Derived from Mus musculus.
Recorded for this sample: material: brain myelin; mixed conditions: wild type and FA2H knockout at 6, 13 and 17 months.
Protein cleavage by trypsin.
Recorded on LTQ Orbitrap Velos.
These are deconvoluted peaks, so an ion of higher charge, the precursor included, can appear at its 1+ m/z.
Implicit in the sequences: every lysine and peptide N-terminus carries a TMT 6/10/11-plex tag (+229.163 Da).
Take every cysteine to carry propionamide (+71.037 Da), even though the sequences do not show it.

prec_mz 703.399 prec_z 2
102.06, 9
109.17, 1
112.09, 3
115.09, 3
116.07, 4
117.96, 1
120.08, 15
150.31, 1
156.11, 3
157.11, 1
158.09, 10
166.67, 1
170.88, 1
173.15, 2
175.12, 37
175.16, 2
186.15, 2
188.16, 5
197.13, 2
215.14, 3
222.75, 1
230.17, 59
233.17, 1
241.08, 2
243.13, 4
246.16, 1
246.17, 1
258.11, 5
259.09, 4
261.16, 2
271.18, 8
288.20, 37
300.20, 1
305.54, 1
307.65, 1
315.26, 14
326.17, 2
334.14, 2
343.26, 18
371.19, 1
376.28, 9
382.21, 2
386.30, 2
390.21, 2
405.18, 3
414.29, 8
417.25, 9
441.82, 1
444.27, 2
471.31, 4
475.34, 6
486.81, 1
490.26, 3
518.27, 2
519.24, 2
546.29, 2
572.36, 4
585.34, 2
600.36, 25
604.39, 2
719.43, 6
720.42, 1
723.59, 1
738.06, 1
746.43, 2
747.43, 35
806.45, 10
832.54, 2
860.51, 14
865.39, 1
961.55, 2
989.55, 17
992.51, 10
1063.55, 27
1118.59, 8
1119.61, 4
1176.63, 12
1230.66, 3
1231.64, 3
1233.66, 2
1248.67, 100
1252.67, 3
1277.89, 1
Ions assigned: y1 +R at 175.12, y2 +L at 288.20, y3 +E at 417.25, y4 +E at 546.29, y6 +FL at 806.45, y8 +GQ[+0.9840] at 992.51, y9 +A at 1063.55, b1 +L at 343.26, b2 +A at 414.29, b3 +G at 471.31, b4 +Q[+0.9840] at 600.36, b5 +F at 747.43, b6 +L at 860.51, b7 +E at 989.55, b8 +E at 1118.59, y1-NH3 at 158.09, y2-NH3 at 271.18, a1 at 315.26, a2 at 386.30, a4 at 572.36, a5 at 719.43, int. LE-CO at 215.14, int. FL-CO at 233.17, int. LE at 243.13, int. AGQ[+0.9840] at 258.11, int. EE at 259.09, int. FL at 261.16, int. GQ[+0.9840]F at 334.14, int. Q[+0.9840]FL at 390.21, int. AGQ[+0.9840]F at 405.18, int. Q[+0.9840]FLE at 519.24, E immonium at 102.06, R-NH3 immonium at 112.09, F immonium at 120.08, tag ion at 230.17
Best candidate: LAGQ[+0.9840]FLEELR, 0.99
Modifications: deamidation on Q4; Elemental formula: C61[13C]4H105N14[15N]O19; Cleavages seen: 9 of 9; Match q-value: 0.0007; From protein: Myelin-oligodendrocyte glycoprotein (Mog, Q61885); Residues the ladder does not order: none